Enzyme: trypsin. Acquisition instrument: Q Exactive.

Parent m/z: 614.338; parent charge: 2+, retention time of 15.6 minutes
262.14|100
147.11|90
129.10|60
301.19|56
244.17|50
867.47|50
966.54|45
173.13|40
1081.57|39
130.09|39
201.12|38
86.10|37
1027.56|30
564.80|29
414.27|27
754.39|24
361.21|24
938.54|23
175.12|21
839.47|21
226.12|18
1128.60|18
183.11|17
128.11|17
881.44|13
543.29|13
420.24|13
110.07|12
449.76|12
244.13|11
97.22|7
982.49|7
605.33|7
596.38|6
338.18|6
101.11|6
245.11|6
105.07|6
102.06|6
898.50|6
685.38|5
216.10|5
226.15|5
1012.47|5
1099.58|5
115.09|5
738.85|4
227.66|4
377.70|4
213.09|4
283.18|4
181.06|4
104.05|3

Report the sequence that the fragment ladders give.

The precursor has m/z 614.338 and charge 2+, which gives a neutral mass of 1226.661 Da.

Reading from the C-terminal end, the y series starts at water plus a proton (19.018):
y1 147.11: +128.09 = K
y2 262.14: +115.03 = D
y3 361.21: +99.07 = V
y ion 685.38: +324.17 = an unresolved gap
y ion 898.50: +213.12 = a gap, perhaps G + R, or N + V
y ion 1027.56: +129.06 = E
y ion 1128.60: +101.04 = T
Beyond the last y ion, up to the whole peptide (MH+): 99.07 = V

b ladder, starting at 1.007 for a proton, read from the N-terminus:
b2 201.12: +200.11 = a gap, perhaps L/I + S, or T + V
b ion 543.29: +342.17 = a gap, perhaps R + W
b ion 754.39: +211.10 = a gap, perhaps N + P
b ion 867.47: +113.08 = L/I
b ion 966.54: +99.07 = V
b ion 1081.57: +115.03 = D
Delta mass, final b ion to full peptide (MH+ minus water): 128.09 = K

These singly charged ions give only part of the sequence: VTE[213.12 Da][211.10 Da]LVDK. L = Leu or Ile.

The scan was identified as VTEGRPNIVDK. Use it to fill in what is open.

GR accounts for the 213.12 gap (calc. 213.123).
PN accounts for the 211.10 gap (calc. 211.096).
The peptide's calculated mass is 1226.662 Da.

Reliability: high
Marked peaks: 262.14 = y2, 147.11 = y1, 129.10 = y1-H2O, 867.47 = b8, 966.54 = b9, 173.13 = a2, 1081.57 = b10, 130.09 = y1-NH3, 201.12 = b2, 86.10 = imm L/I, 1027.56 = y9, 564.80 = y10²⁺, 754.39 = b7, 361.21 = y3, 938.54 = a9, 1128.60 = y10, 183.11 = b2-H2O, 543.29 = b5, 449.76 = y8²⁺, 244.13 = y2-H2O, 605.33 = parent-H2O²⁺, 101.11 = imm K, 245.11 = y2-NH3, 102.06 = imm E, 898.50 = y8, 685.38 = y6, 377.70 = b7²⁺